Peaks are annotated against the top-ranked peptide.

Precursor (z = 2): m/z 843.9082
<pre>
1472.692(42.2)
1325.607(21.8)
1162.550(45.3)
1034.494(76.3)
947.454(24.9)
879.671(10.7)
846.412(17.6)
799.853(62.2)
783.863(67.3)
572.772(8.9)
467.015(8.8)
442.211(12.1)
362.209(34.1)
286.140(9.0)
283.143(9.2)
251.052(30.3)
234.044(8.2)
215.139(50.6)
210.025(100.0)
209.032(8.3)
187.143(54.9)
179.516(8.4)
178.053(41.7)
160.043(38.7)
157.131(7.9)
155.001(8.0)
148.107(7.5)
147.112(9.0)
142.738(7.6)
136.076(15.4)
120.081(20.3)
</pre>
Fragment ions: y(7) = 846.412, y(8) +T = 947.454, y(9) +S = 1034.494, y(10) +Q = 1162.550, y(11) +Y = 1325.607, y(12) +F = 1472.692, b(2) +TI = 215.139, b(3) +F = 362.209, y(10)-H2O^2+ = 572.772, a(2) = 187.143, immonium F = 120.081, immonium Y = 136.076
Top candidate: TIFYQSTE[Carbamidomethyl]NGSINR (long shot)

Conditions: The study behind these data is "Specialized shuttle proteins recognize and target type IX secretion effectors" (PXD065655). Biological source: Flavobacterium johnsoniae. Conditions of this sample: strain: CJ1827 (streptomycin-resistant derivative of ATCC 17061); material: cell lysate; medium: Casitone Yeast Extract (CYE); extract: anti-GFP co-immunoprecipitation after DSSO cross-linking. Protein digestion was performed with trypsin. Measurements were performed with Q Exactive Plus as the instrument. Note that fragments of known charge are reported as if singly charged.